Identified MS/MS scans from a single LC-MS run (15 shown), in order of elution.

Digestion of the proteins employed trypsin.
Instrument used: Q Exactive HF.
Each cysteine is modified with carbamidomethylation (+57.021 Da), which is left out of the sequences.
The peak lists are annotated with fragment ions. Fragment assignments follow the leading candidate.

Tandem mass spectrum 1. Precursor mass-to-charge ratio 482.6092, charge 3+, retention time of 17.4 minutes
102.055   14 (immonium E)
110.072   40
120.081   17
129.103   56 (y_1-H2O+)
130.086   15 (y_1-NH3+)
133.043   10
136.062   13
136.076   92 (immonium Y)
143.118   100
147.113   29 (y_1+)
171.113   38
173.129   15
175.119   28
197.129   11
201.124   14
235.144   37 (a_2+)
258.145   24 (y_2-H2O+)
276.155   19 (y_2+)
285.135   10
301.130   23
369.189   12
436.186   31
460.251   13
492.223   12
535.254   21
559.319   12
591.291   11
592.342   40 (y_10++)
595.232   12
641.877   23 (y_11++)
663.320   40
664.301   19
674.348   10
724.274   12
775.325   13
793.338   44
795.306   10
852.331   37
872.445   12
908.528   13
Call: YVLRPAINKDEK [probable, 85%]
Modifications: none; Mass error: +1.4 ppm; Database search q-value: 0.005

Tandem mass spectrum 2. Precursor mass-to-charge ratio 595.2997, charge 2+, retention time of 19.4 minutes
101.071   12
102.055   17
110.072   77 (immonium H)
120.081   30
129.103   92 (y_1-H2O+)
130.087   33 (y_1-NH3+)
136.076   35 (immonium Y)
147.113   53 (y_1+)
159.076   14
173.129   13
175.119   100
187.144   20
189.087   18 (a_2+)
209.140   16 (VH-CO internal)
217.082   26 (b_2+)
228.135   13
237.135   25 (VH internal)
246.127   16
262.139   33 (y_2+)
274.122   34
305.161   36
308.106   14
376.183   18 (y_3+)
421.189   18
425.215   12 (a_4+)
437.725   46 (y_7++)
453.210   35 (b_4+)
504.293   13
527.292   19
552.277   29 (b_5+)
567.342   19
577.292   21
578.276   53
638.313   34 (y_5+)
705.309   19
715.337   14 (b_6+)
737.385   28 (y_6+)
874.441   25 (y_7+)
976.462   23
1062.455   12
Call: DTVHVYVNDK [probable, 90%]
Modifications: none; Mass error: +6.2 ppm; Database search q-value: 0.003

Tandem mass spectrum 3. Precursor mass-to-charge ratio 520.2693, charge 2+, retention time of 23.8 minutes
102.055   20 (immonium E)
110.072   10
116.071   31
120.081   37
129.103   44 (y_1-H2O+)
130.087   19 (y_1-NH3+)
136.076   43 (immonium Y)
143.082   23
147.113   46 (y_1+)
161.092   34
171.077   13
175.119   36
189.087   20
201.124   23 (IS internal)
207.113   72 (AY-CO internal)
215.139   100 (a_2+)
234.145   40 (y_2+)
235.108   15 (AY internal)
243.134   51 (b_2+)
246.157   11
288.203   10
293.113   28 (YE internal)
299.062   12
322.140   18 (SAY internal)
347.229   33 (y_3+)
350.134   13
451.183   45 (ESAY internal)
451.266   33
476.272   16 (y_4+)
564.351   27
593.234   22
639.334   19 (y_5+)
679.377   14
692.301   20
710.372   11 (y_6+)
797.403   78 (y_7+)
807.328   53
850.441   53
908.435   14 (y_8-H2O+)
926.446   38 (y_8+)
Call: IESAYEISK [confident, 99%]
Modifications: none; Mass error: +0.7 ppm; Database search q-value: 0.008

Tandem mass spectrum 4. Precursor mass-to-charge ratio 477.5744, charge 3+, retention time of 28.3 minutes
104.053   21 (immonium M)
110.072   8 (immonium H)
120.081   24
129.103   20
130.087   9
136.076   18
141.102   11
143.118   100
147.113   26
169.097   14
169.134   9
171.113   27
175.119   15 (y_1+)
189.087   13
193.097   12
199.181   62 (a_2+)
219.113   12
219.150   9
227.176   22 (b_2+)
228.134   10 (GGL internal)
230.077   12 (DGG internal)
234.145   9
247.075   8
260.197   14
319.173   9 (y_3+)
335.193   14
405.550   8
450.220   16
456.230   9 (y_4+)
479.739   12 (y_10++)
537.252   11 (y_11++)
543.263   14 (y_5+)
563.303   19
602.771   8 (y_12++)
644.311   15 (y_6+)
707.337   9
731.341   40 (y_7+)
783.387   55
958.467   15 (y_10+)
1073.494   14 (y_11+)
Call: LLMDGGLSTSHGSR [confident, 99%]
Modifications: none; Mass error: +2.1 ppm; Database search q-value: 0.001

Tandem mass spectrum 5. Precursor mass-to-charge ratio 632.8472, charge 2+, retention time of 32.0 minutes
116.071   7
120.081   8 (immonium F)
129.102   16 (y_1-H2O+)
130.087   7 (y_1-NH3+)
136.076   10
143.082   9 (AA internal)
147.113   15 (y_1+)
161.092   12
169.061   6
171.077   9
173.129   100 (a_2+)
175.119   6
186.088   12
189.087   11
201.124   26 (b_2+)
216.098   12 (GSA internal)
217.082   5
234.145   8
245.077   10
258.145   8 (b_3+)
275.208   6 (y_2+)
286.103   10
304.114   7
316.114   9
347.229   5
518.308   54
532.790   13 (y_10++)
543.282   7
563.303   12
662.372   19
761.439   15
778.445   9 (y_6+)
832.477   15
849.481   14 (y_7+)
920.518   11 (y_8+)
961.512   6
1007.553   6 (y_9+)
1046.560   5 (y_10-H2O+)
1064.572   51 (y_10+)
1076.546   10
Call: SIGSAAFNELKK [confident, 98%]
Modifications: none; Mass error: -1.9 ppm; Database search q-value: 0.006

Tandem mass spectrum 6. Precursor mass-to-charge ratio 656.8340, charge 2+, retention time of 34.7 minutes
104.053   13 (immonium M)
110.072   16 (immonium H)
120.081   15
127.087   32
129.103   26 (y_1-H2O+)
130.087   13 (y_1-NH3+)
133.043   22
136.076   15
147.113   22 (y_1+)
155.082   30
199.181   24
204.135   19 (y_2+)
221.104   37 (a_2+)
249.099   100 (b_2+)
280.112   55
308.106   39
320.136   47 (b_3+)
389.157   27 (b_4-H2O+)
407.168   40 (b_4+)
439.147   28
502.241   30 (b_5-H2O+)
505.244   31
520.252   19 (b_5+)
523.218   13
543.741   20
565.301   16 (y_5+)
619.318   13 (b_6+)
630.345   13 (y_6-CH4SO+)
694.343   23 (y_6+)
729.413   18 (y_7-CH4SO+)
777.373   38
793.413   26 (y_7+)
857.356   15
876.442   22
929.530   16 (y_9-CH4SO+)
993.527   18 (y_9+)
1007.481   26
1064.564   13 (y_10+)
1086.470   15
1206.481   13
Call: (-17.03)-QHASLVETM(+15.99)LGK [confident, 99%]
Modifications: cyclisation to pyroglutamate on the N-terminus and oxidation on M9; Mass error: +3.2 ppm; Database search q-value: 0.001

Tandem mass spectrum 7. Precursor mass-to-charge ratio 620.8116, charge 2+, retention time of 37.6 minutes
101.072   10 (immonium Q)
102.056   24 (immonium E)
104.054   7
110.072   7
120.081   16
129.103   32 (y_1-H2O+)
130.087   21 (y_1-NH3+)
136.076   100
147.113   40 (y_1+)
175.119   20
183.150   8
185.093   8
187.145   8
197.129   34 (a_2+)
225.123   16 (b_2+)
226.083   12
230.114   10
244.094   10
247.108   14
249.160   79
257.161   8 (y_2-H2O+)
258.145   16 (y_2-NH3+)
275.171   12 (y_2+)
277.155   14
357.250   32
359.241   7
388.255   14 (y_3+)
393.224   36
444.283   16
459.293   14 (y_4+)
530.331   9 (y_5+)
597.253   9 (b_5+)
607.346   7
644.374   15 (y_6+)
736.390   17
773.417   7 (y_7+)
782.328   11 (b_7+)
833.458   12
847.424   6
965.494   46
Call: (-17.03)-QLENENAALQK [confident, 99%]
Modifications: cyclisation to pyroglutamate on the N-terminus; Mass error: -0.7 ppm; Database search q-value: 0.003

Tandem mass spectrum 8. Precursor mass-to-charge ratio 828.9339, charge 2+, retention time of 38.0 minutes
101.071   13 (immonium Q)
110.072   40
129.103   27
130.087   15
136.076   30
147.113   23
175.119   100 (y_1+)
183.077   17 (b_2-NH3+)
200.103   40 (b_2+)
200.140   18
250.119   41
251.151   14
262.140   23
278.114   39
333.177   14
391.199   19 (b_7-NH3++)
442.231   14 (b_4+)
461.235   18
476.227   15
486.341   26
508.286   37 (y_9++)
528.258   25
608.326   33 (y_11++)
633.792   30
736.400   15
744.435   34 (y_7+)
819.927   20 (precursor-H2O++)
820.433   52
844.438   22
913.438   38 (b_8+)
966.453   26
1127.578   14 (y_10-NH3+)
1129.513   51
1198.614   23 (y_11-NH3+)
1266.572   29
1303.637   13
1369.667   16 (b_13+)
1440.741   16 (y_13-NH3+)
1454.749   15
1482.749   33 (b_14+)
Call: AQLEAERDNLASALR [probable, 90%]
Modifications: none; Mass error: -3.5 ppm; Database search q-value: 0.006

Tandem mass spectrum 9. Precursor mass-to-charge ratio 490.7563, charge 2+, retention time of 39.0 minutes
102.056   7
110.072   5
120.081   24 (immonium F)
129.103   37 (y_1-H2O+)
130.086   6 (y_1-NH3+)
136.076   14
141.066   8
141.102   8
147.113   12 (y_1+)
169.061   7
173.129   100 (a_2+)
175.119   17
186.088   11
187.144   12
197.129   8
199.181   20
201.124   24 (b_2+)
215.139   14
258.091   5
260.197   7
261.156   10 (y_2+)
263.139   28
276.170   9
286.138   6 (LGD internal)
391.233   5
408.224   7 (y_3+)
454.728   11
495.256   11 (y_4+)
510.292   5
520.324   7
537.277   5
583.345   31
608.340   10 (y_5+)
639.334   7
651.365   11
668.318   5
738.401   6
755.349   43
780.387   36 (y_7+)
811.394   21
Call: SLGDISFNK [probable, 95%]
Modifications: none; Mass error: +0.6 ppm; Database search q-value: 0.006

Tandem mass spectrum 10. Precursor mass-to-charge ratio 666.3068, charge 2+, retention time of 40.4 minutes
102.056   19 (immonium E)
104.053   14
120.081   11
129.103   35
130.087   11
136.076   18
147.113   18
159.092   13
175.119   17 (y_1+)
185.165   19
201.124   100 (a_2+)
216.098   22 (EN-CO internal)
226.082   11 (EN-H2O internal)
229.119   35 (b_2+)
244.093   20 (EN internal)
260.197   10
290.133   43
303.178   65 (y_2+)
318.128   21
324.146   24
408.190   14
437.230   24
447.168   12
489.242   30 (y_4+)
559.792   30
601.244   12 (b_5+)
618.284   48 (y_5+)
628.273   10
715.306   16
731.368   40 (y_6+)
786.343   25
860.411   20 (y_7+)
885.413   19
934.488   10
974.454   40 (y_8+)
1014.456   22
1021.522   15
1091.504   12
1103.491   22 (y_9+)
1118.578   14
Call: DLENELEADQR [confident, 99%]
Modifications: none; Mass error: -0.8 ppm; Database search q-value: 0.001

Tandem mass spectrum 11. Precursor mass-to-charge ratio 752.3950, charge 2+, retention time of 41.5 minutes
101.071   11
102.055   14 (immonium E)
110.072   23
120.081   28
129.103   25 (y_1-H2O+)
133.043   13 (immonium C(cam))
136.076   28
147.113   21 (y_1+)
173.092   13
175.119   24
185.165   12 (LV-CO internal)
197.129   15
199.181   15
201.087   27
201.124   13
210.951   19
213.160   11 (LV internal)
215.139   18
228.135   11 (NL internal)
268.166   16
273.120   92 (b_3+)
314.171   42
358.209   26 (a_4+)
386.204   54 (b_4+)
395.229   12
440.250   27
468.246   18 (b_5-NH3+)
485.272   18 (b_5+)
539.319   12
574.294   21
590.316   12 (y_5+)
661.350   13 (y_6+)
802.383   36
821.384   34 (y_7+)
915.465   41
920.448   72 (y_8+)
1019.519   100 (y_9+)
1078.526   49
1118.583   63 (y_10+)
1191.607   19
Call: TGNLVVVCANSELK [confident, 99%]
Modifications: only the fixed ones; Mass error: -0.6 ppm; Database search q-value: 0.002

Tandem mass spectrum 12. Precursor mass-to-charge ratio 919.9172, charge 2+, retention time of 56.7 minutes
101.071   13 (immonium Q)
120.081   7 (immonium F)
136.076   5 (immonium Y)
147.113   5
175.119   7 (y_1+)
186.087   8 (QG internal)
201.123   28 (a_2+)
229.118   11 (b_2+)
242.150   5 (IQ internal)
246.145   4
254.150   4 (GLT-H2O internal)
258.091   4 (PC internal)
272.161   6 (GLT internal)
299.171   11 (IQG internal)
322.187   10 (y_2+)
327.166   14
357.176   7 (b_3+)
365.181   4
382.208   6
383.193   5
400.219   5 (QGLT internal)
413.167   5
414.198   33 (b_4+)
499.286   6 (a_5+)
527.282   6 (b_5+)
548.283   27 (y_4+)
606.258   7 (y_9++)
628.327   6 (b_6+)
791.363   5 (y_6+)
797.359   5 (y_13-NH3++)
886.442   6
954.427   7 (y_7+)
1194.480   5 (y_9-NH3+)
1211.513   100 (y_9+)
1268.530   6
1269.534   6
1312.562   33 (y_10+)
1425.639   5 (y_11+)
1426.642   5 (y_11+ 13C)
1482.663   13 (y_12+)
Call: DIQGLTPCYNEPEFR [confident, 99%]
Modifications: only the fixed ones; Mass error: -5.8 ppm; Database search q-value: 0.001

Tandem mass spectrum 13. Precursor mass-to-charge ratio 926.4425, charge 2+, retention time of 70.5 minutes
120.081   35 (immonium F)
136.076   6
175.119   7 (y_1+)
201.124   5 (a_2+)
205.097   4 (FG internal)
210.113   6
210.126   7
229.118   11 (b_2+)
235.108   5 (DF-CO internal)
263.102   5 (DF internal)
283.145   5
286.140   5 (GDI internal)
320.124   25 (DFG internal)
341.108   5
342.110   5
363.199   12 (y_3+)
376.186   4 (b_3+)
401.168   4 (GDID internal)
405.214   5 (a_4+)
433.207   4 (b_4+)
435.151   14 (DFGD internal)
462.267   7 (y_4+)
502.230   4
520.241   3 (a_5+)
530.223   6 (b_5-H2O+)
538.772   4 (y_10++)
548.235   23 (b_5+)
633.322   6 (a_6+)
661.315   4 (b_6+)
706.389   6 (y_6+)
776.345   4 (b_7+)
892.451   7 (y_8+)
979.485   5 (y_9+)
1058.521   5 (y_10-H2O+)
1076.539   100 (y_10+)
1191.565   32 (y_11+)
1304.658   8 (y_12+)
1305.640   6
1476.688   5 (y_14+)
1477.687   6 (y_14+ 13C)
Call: LDFGDIDPSGEMIVSTR [confident, 99%]
Modifications: none; Mass error: -0.9 ppm; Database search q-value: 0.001

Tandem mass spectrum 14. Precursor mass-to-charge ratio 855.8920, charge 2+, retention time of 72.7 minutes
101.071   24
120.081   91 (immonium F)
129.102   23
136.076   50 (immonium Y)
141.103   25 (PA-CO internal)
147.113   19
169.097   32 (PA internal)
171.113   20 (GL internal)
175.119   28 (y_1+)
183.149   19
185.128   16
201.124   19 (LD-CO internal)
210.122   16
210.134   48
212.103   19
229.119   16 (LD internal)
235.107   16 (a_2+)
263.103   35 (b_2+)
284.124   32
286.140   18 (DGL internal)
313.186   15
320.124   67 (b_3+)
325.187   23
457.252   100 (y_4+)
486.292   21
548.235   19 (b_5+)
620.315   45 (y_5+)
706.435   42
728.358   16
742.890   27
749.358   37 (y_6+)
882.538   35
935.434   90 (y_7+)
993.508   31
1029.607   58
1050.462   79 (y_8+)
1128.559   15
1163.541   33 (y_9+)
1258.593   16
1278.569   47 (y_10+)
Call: FDGLDLDWEYPANR [confident, 99%]
Modifications: none; Mass error: +0.5 ppm; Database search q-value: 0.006

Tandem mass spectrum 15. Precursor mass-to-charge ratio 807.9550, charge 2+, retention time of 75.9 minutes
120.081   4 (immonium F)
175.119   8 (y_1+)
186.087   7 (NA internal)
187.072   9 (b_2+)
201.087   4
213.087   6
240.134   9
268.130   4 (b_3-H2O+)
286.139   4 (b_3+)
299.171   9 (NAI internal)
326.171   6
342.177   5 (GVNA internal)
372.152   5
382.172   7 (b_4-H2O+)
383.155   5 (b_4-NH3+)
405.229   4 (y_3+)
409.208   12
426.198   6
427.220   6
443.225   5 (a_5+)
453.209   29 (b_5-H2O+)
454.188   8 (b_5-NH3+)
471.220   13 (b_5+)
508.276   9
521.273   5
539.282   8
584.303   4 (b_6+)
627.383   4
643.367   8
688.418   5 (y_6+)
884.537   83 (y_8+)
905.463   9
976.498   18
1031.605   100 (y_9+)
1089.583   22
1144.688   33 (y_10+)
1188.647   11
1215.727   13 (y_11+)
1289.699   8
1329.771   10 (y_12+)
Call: EGVNAIFPVALVMVR [confident, 99%]
Modifications: none; Mass error: -0.5 ppm; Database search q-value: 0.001